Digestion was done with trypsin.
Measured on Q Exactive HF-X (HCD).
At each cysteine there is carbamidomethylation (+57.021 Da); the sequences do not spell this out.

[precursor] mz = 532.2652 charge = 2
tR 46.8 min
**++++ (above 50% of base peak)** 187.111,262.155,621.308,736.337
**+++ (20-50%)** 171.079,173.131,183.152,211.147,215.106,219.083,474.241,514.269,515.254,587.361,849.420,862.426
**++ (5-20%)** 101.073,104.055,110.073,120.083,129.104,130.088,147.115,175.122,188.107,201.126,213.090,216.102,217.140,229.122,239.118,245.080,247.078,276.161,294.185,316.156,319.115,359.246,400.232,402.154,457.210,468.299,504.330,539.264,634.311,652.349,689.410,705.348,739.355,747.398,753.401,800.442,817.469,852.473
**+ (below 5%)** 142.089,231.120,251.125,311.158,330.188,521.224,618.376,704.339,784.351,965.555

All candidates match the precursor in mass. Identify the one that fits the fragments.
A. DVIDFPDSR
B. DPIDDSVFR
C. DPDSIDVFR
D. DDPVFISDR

DVIDFPDSR (A). In terms of matched b and y ions, the counts are 7 for A, 2 for B, 2 for C and 1 for D.

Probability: 99%
Fragment matches:
y1: 175.122
y2: 262.155
y4: 474.241
y5: 621.308
y5²⁺: 311.158
y6: 736.337
y7: 849.420
b2: 215.106
y4-NH3: 457.210
a2: 187.111
F immonium: 120.083